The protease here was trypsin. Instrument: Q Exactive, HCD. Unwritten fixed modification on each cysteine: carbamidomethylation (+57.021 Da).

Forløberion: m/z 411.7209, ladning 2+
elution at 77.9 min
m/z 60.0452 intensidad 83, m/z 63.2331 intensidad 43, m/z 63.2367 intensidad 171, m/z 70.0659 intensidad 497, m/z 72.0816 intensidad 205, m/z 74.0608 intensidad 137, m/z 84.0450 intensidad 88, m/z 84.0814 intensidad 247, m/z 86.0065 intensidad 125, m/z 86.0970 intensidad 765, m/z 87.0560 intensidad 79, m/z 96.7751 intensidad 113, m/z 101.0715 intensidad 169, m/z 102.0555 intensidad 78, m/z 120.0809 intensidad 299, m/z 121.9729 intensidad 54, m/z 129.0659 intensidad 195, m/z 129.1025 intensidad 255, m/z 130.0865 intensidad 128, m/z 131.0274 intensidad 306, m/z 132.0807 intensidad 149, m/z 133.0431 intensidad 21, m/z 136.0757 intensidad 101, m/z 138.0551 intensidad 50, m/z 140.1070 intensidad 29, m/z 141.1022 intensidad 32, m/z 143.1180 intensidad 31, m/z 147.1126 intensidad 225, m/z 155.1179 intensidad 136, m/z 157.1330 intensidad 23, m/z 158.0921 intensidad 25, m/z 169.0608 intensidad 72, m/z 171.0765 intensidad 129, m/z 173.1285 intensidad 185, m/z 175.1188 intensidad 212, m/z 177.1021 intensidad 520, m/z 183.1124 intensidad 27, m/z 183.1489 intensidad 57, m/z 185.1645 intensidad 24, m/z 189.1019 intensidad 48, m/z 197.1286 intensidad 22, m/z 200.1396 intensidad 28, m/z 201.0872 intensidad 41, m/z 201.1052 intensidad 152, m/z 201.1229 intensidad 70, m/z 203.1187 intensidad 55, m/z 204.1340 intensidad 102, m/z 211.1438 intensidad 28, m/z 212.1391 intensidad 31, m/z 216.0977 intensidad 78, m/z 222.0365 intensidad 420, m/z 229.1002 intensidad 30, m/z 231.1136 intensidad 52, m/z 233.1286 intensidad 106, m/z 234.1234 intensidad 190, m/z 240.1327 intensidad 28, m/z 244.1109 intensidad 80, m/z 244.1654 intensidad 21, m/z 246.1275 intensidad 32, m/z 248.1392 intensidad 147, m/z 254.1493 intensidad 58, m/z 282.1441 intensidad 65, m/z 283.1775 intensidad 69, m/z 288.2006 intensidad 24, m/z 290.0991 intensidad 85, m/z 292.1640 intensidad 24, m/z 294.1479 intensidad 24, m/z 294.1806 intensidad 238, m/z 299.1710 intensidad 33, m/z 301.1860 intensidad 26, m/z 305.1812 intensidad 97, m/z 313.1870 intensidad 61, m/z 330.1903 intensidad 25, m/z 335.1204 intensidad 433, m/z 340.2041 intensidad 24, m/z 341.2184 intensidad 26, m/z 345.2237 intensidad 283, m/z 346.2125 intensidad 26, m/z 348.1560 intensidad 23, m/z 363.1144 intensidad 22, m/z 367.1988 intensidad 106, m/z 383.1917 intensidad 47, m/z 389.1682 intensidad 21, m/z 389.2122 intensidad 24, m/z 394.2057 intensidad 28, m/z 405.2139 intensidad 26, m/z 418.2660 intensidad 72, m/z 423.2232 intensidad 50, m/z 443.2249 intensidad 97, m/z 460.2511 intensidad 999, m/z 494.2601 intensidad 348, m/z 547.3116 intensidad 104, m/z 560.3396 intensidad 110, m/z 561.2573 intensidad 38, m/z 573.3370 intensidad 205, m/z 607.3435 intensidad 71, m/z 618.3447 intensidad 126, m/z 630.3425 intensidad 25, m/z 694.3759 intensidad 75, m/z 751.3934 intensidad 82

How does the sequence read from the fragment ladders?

The 2+ precursor at m/z 411.7209 corresponds to a neutral mass of 821.427 Da.

y ladder, starting at 19.018 for water plus a proton, read from the C-terminus:
y1 147.1126: +128.0948 = K
y2 294.1806: +147.0680 = F
y3 423.2232: +129.0426 = E
y4 494.2601: +71.0369 = A
y5 607.3435: +113.0834 = L/I
y6 694.3759: +87.0324 = S
y7 751.3934: +57.0175 = G
Step from the final y ion to the whole peptide (MH+): 71.04 = A

b series | from N-terminus | start H+ (1.007):
b(n) 129.0659: +128.0586 = a gap that could be Q, or A + G
b(n) 216.0977: +87.0318 = S

The peptide in the match is AGSIAEFK, at 821.428 Da by calculation. These steps cannot tell L from I.

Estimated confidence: 99%
Peaks accounted for:
y1 147.1126
y2 294.1806
y3 423.2232
y4 494.2601
y5 607.3435
y6 694.3759
y7 751.3934
b2 129.0659
b3 216.0977
y1-H2O 129.1025
y1-NH3 130.0865
y3-H2O 405.2139
y7-H2O^2+ 367.1988
a2 101.0715
internal AEF 348.1560
imm. S 60.0452
imm. E-H2O 84.0450
imm. K-NH3 84.0814
imm. L/I 86.0970
imm. E 102.0555
imm. F 120.0809